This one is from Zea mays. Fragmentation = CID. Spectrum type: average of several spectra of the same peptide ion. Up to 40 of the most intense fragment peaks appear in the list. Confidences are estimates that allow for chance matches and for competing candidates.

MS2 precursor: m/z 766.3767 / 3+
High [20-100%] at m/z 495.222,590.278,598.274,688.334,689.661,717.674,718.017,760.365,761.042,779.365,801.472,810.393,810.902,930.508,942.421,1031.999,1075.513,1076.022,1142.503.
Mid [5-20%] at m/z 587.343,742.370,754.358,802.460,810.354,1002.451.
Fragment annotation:
  587.34 y5
  801.47 y7 +TL
  930.51 y8 +E
  810.39 y15++
  1032.00 y20++
  688.33 y20+++
  1075.51 y21++ +S
  598.27 b12++
  760.37 precursor-H2O+++
  810.90 y15++ M+1
  1076.02 y21++ M+1
Sequence: FSGGSLEHVSGHGDETLLDIAR (confidence 90%)
Modified residues: none
Elemental formula: C98H153N29O35